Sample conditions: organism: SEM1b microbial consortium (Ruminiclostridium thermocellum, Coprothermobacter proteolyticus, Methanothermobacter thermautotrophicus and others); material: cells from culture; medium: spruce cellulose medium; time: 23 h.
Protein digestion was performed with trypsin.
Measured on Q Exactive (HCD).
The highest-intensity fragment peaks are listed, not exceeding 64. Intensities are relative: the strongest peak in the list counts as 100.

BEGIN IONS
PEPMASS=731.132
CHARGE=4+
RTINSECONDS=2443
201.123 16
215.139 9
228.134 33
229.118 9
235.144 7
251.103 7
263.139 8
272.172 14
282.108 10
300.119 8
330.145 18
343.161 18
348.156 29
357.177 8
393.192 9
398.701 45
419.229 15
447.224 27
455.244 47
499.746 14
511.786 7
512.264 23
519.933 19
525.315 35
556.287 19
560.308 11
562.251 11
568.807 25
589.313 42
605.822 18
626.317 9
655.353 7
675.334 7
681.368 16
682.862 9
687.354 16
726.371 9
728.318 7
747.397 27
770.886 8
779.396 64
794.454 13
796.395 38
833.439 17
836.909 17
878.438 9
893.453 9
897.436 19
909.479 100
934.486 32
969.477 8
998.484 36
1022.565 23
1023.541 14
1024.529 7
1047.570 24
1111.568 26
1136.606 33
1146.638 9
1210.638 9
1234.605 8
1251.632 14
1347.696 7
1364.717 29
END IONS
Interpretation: IPARDQLDINLDPSYVITGNHPVAM(+15.99)R
How sure: 0.99
Modified residues: oxidation on M25
Calculated mass: 2920.4865 Da
Matched intensity: 82%
Bond coverage: 15 of 25
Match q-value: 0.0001
Order not fixed by the main ion series: I1-Q6, P13-S14, G19-N20, P22-V23, A24-R26
What each peak is: 201.12 = internal LD-28, 215.14 = internal IT, 228.13 = internal IN, 229.12 = internal LD, 235.14 = internal YV-28, 251.10 = internal SY, 263.14 = internal YV, 282.11 = internal DPS-18, 300.12 = internal DPS, 330.15 = internal PSY-18, 343.16 = internal DIN, 348.16 = internal PSY, 357.18 = internal DQL, 393.19 = y3, 447.22 = internal PSYV, 455.24 = b8^2, 499.75 = y9^2, 511.79 = b9^2, 519.93 = y14^3, 525.32 = y5-64, 556.29 = y10^2, 560.31 = internal PSYVI, 568.81 = b10^2, 589.31 = y5, 605.82 = y11^2, 655.35 = y12-64^2, 681.37 = b6, 682.86 = b12^2, 687.35 = y12^2, 726.37 = y6, 747.40 = y14-64^2, 770.89 = y14-17^2, 779.40 = y14^2, 794.45 = b7, 833.44 = y8-64, 836.91 = y15^2, 893.45 = y16^2, 897.44 = y8, 909.48 = b8, 934.49 = y9-64, 998.48 = y9, 1022.57 = b9, 1047.57 = y10-64, 1111.57 = y10, 1136.61 = b10, 1146.64 = y11-64, 1210.64 = y11, 1347.70 = b12-17, 1364.72 = b12